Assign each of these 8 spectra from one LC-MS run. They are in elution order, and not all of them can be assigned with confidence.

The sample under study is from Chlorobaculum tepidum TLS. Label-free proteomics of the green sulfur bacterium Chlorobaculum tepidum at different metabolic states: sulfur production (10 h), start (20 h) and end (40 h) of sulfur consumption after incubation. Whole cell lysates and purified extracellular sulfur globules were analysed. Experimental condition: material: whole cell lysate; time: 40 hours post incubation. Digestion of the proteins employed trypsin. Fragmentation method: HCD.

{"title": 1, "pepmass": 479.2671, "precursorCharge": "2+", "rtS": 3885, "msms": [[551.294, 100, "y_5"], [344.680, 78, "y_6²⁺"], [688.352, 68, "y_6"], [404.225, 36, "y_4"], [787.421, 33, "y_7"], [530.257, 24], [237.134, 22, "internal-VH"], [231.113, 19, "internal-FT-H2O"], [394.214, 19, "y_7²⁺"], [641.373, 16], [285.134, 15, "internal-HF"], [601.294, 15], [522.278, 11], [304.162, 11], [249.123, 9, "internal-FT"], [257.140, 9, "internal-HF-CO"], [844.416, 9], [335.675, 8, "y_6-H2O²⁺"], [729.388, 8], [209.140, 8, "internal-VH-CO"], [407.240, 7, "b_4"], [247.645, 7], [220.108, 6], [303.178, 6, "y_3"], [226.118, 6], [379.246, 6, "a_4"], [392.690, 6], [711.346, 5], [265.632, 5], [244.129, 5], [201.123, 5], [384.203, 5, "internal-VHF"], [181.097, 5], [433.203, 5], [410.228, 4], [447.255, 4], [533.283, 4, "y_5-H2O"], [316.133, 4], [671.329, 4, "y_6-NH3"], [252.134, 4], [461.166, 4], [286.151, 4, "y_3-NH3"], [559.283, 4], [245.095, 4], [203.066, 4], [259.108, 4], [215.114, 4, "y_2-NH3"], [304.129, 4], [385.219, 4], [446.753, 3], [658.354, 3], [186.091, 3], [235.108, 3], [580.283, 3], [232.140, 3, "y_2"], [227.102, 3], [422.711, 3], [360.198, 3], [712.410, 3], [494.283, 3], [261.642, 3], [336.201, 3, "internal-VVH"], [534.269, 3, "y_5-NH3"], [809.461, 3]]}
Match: AVVHFTAGR
Confidence in the match: 99%

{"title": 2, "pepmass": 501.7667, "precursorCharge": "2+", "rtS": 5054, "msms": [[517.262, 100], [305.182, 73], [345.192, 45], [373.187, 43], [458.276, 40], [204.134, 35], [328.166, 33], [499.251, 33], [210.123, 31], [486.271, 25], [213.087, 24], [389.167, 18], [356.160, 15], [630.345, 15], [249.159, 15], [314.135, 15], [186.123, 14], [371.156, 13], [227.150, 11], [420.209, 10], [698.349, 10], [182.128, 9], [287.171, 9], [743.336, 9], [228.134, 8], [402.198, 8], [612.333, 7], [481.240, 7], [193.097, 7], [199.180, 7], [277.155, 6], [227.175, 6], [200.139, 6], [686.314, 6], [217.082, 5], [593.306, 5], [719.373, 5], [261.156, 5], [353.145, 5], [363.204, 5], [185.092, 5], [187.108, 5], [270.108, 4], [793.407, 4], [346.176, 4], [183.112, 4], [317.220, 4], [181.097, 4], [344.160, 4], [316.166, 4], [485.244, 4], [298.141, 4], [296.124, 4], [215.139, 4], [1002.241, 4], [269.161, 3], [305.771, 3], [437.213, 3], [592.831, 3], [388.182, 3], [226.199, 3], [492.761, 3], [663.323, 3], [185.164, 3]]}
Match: unknown

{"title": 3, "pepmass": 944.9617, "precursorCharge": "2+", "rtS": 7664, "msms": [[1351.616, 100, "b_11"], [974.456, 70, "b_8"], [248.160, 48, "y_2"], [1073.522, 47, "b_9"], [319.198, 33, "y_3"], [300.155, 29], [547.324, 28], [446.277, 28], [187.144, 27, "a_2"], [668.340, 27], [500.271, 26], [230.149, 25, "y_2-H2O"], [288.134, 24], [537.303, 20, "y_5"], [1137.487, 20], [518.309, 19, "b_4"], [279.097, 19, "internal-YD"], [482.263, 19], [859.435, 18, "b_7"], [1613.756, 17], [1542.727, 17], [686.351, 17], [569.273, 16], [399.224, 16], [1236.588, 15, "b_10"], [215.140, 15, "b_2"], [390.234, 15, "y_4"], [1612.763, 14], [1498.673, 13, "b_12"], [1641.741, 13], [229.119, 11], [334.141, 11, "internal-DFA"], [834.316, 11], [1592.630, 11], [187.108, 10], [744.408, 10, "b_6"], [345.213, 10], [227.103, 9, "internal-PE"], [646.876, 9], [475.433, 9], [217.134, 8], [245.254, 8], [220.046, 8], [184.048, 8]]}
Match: TLFRPEDDVYDFAATK with an M+1 precursor
Confidence in the match: 99%

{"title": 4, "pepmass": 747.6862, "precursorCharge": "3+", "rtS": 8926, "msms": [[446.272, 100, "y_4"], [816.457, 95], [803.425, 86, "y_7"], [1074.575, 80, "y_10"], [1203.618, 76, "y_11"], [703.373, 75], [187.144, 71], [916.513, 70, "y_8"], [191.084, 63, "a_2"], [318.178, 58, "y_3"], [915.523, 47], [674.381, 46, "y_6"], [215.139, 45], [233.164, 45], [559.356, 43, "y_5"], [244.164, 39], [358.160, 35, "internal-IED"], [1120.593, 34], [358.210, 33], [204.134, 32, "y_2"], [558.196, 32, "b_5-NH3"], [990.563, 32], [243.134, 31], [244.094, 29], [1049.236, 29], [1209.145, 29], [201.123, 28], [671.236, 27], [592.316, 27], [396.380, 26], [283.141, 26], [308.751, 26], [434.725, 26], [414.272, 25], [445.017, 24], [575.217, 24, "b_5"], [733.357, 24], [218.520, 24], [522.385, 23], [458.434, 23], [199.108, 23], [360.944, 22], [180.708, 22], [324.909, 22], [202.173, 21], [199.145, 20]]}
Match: MSNNQFDSIESAIEDIKNGK with an M+1 precursor
Confidence in the match: 90%

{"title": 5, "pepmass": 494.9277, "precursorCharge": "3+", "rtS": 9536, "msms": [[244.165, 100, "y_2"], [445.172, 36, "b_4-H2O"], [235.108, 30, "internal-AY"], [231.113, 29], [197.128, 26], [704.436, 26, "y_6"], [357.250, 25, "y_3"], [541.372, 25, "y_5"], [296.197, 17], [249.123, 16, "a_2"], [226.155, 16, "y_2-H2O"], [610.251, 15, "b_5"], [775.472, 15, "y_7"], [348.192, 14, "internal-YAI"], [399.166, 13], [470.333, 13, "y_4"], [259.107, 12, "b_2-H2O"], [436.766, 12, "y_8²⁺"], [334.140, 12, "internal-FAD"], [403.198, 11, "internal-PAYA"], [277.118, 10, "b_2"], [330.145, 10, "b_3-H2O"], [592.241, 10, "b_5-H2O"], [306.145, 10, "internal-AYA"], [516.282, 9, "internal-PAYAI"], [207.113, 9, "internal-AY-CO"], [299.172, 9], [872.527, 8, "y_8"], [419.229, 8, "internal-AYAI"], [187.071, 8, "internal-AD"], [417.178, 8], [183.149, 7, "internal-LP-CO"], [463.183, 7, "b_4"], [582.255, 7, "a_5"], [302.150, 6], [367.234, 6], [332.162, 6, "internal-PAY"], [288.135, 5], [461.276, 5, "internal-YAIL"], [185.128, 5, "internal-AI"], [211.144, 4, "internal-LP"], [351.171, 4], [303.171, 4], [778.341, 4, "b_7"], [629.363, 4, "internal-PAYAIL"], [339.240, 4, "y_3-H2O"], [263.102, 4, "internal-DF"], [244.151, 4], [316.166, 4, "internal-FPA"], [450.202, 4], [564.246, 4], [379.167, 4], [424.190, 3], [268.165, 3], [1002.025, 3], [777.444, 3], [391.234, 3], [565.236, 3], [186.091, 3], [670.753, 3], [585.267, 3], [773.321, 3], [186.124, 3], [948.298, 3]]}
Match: EFADFPAYAILPK with an M+1 precursor
Confidence in the match: 99%

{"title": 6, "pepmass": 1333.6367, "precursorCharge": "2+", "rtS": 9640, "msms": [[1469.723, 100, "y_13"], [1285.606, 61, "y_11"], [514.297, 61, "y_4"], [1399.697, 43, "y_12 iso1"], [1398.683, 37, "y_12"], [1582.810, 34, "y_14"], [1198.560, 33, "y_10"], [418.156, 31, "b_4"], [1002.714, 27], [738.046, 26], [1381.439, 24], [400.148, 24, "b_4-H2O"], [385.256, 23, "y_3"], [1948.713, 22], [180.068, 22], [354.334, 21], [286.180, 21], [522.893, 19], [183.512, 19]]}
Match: SDNTLGGSSTYIALSASYFTDEPIR with an M+1 precursor
Confidence in the match: 90%

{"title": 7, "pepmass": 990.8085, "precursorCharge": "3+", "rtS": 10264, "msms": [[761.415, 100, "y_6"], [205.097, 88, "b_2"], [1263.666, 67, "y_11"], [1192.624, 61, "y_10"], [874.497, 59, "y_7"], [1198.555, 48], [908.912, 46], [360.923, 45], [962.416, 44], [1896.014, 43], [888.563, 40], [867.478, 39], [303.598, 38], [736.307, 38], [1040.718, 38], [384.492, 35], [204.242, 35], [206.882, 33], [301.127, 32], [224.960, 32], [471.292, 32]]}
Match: GFAWLDTGTHESFQEAGNFIETVEKR with an M+1 precursor
Confidence in the match: 55%

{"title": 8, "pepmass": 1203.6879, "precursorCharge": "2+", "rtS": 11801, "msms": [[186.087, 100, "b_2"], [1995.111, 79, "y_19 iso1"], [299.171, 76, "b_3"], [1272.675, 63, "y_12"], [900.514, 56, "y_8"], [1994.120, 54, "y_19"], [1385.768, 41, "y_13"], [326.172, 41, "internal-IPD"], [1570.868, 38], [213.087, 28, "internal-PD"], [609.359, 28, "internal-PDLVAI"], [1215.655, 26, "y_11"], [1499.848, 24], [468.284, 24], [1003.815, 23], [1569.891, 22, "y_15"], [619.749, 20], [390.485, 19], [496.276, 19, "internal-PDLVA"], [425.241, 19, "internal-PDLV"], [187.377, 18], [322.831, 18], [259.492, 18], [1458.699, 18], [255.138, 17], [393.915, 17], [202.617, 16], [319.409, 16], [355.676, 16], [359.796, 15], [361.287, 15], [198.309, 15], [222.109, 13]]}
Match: GQLIPDLVAIIGSIDIVLGEVDR with an M+1 precursor
Confidence in the match: 90%